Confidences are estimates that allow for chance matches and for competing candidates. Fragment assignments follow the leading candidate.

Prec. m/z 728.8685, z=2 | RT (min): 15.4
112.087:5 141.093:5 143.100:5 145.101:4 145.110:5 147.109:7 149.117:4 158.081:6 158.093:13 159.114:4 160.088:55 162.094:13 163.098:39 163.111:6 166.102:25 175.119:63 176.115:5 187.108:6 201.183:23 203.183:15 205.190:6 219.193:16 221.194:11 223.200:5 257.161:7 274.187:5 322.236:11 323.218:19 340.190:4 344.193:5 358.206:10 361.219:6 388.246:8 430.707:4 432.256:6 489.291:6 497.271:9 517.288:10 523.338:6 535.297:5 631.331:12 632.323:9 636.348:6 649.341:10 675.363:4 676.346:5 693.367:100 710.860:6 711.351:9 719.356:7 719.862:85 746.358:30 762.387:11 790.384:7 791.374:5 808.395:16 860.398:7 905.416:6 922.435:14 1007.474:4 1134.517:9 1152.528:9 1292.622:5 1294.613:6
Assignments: {"y1 +R": 175.119, "y2 +V": 274.187, "y3 +S": 361.219, "y4 +A": 432.256, "y6 +GF": 636.348, "y7 +G": 693.367, "y8 +N[+0.9840]": 808.395, "y9 +N": 922.435, "b2 +[+304.2054]-TE": 535.297, "b3 +N": 649.341, "y1-NH3": 158.093, "y2-NH3": 257.161, "y3-NH3": 344.193, "y7-H2O": 675.363, "y7-NH3": 676.346, "y8-H2O": 790.384, "y8-NH3": 791.374, "y9-NH3": 905.416, "b2-H2O": 517.288, "b3-H2O": 631.331, "b3-NH3": 632.323, "b4-H2O": 746.358, "b6-H2O": 860.398, "b7-H2O": 1007.474, "prec-H2O 2+": 719.862, "int SV-CO": 159.114, "int SV": 187.108, "R-NH3 immonium": 112.087}
Possible sequences:
1. [+304.2054]-TENN[+0.9840]GGFASVR - confident
Modifications: an iTRAQ 8-plex tag on the N-terminus and deamidation on N4 | Backbone bonds with an ion: 8 of 10 | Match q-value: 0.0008 | Protein match: NADH:ubiquinone oxidoreductase intermediate-associated protein 30 domain-containing protein (MAE_63100, B0JLD3) | Taxon: Microcystis aeruginosa | Stretches of unproven order: T1-E2, G6-F7

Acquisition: The sample derives from Microcystis aeruginosa. The study asks how phosphorus limitation changes the proteome of the bloom-forming cyanobacterium Microcystis aeruginosa FACHB-905 and its microcystin production. Cultures were grown for 7 days at 5.4, 0.054 or 0 mg/L phosphorus, and biological replicates were combined in one 8-plex iTRAQ experiment. The runs are the 15 SCX fractions of that single labelled mixture. Recorded for this sample: strain: FACHB-905; material: cells; medium: BG-11 with varied phosphorus; time: 7 days; mixed conditions: phosphorus 5.4 mg/L (2 replicates), 0.054 mg/L (3 replicates), 0 mg/L (3 replicates); fraction: SCX fraction 5. The protein sample was treated with trypsin for digestion. The instrument in this experiment was Q Exactive HF; ions were fragmented by HCD.